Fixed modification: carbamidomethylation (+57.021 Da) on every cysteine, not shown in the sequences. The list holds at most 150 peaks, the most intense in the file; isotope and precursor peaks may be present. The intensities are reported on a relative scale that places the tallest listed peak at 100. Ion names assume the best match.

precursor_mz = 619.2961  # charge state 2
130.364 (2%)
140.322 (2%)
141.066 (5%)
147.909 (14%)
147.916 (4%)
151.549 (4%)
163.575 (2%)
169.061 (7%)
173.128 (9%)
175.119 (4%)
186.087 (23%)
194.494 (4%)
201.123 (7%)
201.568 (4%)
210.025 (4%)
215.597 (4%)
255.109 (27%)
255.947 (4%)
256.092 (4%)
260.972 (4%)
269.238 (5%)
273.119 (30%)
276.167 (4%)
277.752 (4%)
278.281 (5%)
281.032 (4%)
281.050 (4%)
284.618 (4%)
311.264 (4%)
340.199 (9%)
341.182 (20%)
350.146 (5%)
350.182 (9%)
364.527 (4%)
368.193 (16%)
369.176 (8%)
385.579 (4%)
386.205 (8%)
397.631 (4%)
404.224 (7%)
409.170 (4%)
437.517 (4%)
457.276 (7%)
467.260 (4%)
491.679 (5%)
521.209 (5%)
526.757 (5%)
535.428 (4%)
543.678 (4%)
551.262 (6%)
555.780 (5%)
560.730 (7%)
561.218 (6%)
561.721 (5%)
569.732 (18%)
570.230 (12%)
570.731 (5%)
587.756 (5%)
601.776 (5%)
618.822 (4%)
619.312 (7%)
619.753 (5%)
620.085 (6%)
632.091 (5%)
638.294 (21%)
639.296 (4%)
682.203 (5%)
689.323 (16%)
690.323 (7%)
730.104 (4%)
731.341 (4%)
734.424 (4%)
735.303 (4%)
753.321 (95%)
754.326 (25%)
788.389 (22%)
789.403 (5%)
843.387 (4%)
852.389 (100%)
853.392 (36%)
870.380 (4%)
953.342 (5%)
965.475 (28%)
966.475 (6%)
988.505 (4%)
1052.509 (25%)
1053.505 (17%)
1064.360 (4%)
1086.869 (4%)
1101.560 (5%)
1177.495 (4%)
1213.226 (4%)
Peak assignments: b2-NH3 = 169.061 | int(SL-CO) = 173.128 | y1 = 175.119 | b2 = 186.087 | int(SL) = 201.123 | b3-H2O = 255.109 | b3-NH3 = 256.092 | b3 = 273.119 | y2 = 276.167 | b4-H2O = 368.193 | b4-NH3 = 369.176 | b4 = 386.205 | y3 = 404.224 | b5-H2O = 467.260 | y9++ = 526.757 | y4 = 551.262 | y5 = 638.294 | y5 isotope = 639.296 | y6-CH4SO = 689.323 | y6-CH4SO isotope = 690.323 | y6 = 753.321 | y6 isotope = 754.326 | y7-CH4SO = 788.389 | y7 = 852.389 | y7 isotope = 853.392 | y8 = 965.475 | y8 isotope = 966.475 | y9-CH4SO = 988.505 | y9 = 1052.509 | y9 isotope = 1053.505
Match: ANSLVDSM[Oxidation]QTR, probability 99%
Modified residues: oxidation on M8
Mass error: +0.6 ppm
Intensity explained: 63%
Cleavages seen: 9 of 10
From protein: ABC-type cobalamin/Fe3+-siderophores transport system, periplasmic component (fecB, A0A916KM62)
Protein positions: 185-195
Neutral mass: 1236.578 Da
Order taken from the database: A1-N2

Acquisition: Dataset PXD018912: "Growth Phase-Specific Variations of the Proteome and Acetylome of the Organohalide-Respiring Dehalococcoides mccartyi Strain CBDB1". Sample: Dehalococcoides mccartyi CBDB1. The study examines how the proteome and the lysine acetylome of the organohalide-respiring bacterium Dehalococcoides mccartyi strain CBDB1 change across growth phases when it grows on 1,2,3-trichlorobenzene. Triplicate cultures were harvested in exponential and stationary phase. A second experiment also covered the inoculum and a control culture without electron acceptor, alongside transcript quantification of reductive dehalogenase genes. Sample details: strain: CBDB1; material: cells; medium: carbonate-buffered synthetic medium with acetate, hydrogen and 1,2,3-trichlorobenzene. Protease: trypsin.